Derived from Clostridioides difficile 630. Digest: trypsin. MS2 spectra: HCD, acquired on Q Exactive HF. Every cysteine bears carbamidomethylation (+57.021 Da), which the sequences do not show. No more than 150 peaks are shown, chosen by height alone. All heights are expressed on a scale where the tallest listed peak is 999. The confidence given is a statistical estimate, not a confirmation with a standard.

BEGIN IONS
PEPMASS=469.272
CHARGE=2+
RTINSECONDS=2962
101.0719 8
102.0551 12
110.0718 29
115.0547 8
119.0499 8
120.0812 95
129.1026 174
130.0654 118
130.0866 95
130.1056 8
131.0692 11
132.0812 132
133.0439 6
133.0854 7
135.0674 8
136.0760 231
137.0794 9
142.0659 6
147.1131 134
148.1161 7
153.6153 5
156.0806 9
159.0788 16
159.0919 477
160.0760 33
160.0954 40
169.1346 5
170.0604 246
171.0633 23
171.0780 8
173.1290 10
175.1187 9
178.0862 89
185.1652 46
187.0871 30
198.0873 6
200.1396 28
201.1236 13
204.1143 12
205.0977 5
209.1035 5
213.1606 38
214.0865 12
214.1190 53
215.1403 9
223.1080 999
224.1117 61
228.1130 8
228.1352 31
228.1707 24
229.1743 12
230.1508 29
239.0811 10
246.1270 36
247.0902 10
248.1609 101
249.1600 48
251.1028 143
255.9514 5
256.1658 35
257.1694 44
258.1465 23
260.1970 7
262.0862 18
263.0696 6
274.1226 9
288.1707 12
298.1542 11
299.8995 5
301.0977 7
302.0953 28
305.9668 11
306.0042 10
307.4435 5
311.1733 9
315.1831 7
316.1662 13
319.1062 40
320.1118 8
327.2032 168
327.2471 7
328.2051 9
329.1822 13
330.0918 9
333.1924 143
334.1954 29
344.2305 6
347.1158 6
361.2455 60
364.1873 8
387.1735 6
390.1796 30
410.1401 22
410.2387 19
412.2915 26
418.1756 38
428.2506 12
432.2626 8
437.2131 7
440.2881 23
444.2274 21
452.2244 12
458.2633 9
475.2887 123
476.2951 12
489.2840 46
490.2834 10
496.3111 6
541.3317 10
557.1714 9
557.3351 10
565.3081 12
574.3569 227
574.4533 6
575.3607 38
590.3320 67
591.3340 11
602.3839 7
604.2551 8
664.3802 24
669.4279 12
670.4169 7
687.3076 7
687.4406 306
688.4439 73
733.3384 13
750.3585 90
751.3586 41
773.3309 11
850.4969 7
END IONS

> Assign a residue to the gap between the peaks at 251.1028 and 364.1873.
The match is leucine or isoleucine (L/I): gap 113.0845, residue mass 113.0841.

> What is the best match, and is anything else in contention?
SYIVNLTK
Assignment confidence: 99%

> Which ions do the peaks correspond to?
129.1026 = y(1)-H2O | 130.0866 = y(1)-NH3 | 130.1056 = y(1)-H2O 13C | 136.0760 = Y immonium | 137.0794 = Y immonium 13C | 147.1131 = y(1) | 148.1161 = y(1) 13C | 185.1652 = internal-IV-CO | 200.1396 = internal-NL-CO | 213.1606 = internal-IV | 214.1190 = internal-VN | 215.1403 = internal-LT | 223.1080 = a(2) | 224.1117 = a(2) 13C | 228.1352 = internal-NL | 230.1508 = y(2)-H2O | 248.1609 = y(2) | 251.1028 = b(2) | 311.1733 = internal-NLT-H2O | 327.2032 = internal-IVN | 328.2051 = internal-IVN 13C | 329.1822 = internal-NLT | 361.2455 = y(3) | 364.1873 = b(3) | 428.2506 = internal-VNLT | 440.2881 = internal-IVNL | 458.2633 = y(4)-NH3 | 475.2887 = y(4) | 476.2951 = y(4) 13C | 557.3351 = y(5)-NH3 | 574.3569 = y(5) | 575.3607 = y(5) 13C | 669.4279 = y(6)-H2O | 670.4169 = y(6)-NH3 | 687.4406 = y(6) | 688.4439 = y(6) 13C | 850.4969 = y(7)
Further peaks fit a co-eluting peptide: WCTGVWK [z=2] - 333.1924 = y(2) | 347.1158 = b(2) | 432.2626 = y(3) | 489.2840 = y(4) | 590.3320 = y(5) | 604.2551 = b(5) | 750.3585 = y(6)